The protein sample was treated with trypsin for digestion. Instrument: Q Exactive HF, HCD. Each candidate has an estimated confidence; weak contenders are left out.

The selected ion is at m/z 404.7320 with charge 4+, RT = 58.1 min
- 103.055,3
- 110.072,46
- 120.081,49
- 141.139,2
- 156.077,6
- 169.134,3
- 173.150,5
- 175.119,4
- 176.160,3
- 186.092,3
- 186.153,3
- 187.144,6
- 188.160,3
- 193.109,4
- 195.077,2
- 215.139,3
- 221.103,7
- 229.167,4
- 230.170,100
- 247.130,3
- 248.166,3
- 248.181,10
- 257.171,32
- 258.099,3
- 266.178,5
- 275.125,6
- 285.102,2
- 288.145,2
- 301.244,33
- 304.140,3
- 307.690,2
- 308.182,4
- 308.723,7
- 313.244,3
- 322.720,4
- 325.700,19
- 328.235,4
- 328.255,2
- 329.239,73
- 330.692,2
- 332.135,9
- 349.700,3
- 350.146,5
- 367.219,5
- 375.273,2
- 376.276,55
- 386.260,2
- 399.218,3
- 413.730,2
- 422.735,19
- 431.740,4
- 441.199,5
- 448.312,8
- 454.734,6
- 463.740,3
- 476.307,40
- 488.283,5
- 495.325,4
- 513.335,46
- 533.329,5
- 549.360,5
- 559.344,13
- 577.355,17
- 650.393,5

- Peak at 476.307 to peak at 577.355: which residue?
  With a residue mass of 101.048, threonine (T) matches the gap of 101.048.

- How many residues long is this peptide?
  9 residues.

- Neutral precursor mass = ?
  The value is 1614.899 Da, the product of (m/z − 1.00728) and 4.

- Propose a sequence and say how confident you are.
  (tmt)-VFTIEM(ox)HHK(tmt) - very strong, 99%

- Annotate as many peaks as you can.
  y1+	376.28
y2+	513.34
y2++	257.17
y3+	650.39
y3++	325.70
y4++	399.22
y5++	463.74
b1+	329.24
b2+	476.31
b3+	577.36
y2-H2O+	495.33
y4-CH4SO++	367.22
y5-CH4SO++	431.74
y5-H2O++	454.73
b3-H2O+	559.34
a1+	301.24
a2+	448.31
a3+	549.36
int TI-CO	187.14
int TI	215.14
int HH-CO	247.13
int HH	275.13
int M(ox)H	285.10
imm H	110.07
imm F	120.08
whole tag	230.17

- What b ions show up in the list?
  b1, b2 and b3.

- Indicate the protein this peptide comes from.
  Tr-type G domain-containing protein (EHUX00137_LOCUS28554, A0A6V2T6A1), residues 410 to 418; number of other genes with the same peptide: 2.

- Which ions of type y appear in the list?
  y1, y2, y3, y4 and y5.